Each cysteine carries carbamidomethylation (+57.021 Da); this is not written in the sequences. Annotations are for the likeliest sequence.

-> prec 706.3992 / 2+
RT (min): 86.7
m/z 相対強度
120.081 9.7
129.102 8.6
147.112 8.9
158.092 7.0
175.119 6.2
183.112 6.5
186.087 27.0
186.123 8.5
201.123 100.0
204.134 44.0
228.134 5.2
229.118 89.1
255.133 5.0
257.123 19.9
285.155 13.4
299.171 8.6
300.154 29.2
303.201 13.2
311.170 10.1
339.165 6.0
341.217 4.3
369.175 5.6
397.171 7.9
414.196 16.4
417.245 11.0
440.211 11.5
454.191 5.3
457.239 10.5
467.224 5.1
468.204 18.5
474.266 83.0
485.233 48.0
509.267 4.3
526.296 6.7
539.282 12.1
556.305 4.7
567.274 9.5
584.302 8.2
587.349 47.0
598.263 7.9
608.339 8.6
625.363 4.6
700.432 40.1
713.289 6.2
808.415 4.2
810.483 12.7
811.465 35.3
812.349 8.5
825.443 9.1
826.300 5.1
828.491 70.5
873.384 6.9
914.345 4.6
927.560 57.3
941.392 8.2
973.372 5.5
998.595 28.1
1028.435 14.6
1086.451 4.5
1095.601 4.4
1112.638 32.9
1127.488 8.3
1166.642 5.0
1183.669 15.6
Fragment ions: 147.112 [y1] | 204.134 [y2] | 303.201 [y3] | 417.245 [y4] | 474.266 [y5] | 587.349 [y6] | 700.432 [y7] | 828.491 [y8] | 927.560 [y9] | 998.595 [y10] | 1112.638 [y11] | 1183.669 [y12] | 229.118 [b2] | 300.154 [b3] | 414.196 [b4] | 485.233 [b5] | 584.302 [b6] | 825.443 [b8] | 129.102 [y1-18] | 186.123 [y2-18] | 457.239 [y5-17] | 811.465 [y8-17] | 1095.601 [y11-17] | 1166.642 [y12-17] | 397.171 [b4-17] | 467.224 [b5-18] | 468.204 [b5-17] | 567.274 [b6-17] | 808.415 [b8-17] | 201.123 [a2] | 556.305 [a6] | 158.092 [int AN-28] | 186.087 [int AN] | 228.134 [int VQ] | 257.123 [int ANA] | 285.155 [int NAV] | 299.171 [int LAN] | 341.217 [int VQL]
Candidate peptides:
  DLANAVQLIGNVGK | 99%
Elemental formula: C61H106N18O20
Share of listed intensity explained: 83%
Cleavages seen: 12 of 13
Neutral mass: 1410.784 Da

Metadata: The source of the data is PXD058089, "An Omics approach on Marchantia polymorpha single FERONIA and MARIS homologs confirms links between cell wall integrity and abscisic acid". The sample was obtained from Marchantia polymorpha. Recorded for this sample: run type: fraction series; material: thallus with rhizoids; pooled conditions: Tak-1, Tak-2, Mpfer-1, Mpmri-1; extract: strong cation exchange fractionation; fraction: SCX fraction 5. The sample was digested using trypsin. Fragmentation was carried out by HCD, with Q Exactive Plus as the instrument.